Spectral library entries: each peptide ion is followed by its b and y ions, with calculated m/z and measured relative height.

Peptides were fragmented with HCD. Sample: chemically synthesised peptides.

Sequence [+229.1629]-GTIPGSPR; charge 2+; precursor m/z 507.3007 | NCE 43
mz 175.119 intens 370 "y1"
mz 257.143 intens 10 "y5^2"
mz 272.172 intens 280 "y2"
mz 287.192 intens 140 "b1"
mz 359.204 intens 40 "y3"
mz 388.239 intens 780 "b2"
mz 416.225 intens 40 "y4"
mz 501.323 intens 1000 "b3"
mz 513.278 intens 420 "y5"
mz 598.376 intens 30 "b4"
mz 626.362 intens 70 "y6"
mz 655.398 intens 250 "b5"
mz 727.410 intens 50 "y7"
mz 742.430 intens 170 "b6"

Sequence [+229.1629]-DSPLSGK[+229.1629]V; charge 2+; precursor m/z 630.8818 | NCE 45
mz 118.086 intens 10 "y1"
mz 345.197 intens 1000 "b1"
mz 432.229 intens 460 "b2"
mz 475.344 intens 130 "y2"
mz 529.282 intens 110 "b3"
mz 532.366 intens 230 "y3"
mz 619.398 intens 340 "y4"
mz 642.366 intens 200 "b4"
mz 729.398 intens 100 "b5"
mz 732.482 intens 70 "y5"
mz 786.419 intens 60 "b6"
mz 829.534 intens 190 "y6"
mz 916.567 intens 130 "y7"

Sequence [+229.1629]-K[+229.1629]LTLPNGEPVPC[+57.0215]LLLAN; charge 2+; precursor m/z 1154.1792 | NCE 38
mz 133.061 intens 60 "y1"
mz 204.098 intens 60 "y2"
mz 317.182 intens 20 "y3"
mz 587.428 intens 370 "b1"
mz 656.405 intens 1000 "b8^2"
mz 700.512 intens 270 "b2"
mz 704.932 intens 750 "b9^2"
mz 754.466 intens 710 "b10^2"
mz 800.433 intens 60 "y7"
mz 801.560 intens 510 "b3"
mz 802.992 intens 10 "b11^2"
mz 883.008 intens 80 "b12^2"
mz 914.644 intens 910 "b4"
mz 939.550 intens 20 "b13^2"
mz 996.092 intens 20 "b14^2"
mz 1125.740 intens 130 "b6"
mz 1182.761 intens 90 "b7"
mz 1311.804 intens 460 "b8"
mz 1408.856 intens 90 "b9"
mz 1507.925 intens 240 "b10"

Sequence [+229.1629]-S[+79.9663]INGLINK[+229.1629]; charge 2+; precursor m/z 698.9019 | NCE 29
mz 376.276 intens 620 "y1"
mz 397.169 intens 830 "b1"
mz 490.319 intens 1000 "y2"
mz 603.403 intens 750 "y3"
mz 624.296 intens 460 "b3"
mz 681.317 intens 190 "b4"
mz 716.487 intens 260 "y4"
mz 773.508 intens 590 "y5"
mz 794.401 intens 340 "b5"
mz 887.551 intens 630 "y6"
mz 907.485 intens 340 "b6"
mz 1000.635 intens 690 "y7"
mz 1021.528 intens 150 "b7"

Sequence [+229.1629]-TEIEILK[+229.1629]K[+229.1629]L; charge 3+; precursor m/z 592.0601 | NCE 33
mz 331.218 intens 360 "b1"
mz 423.812 intens 180 "y3^2"
mz 460.260 intens 540 "b2"
mz 480.355 intens 320 "y4^2"
mz 489.360 intens 260 "y2"
mz 536.897 intens 1000 "y5^2"
mz 573.345 intens 320 "b3"
mz 601.418 intens 500 "y6^2"
mz 643.410 intens 380 "b7^2"
mz 657.960 intens 860 "y7^2"
mz 702.387 intens 440 "b4"
mz 722.481 intens 400 "y8^2"
mz 815.471 intens 120 "b5"
mz 846.618 intens 100 "y3"
mz 928.555 intens 60 "b6"
mz 959.702 intens 80 "y4"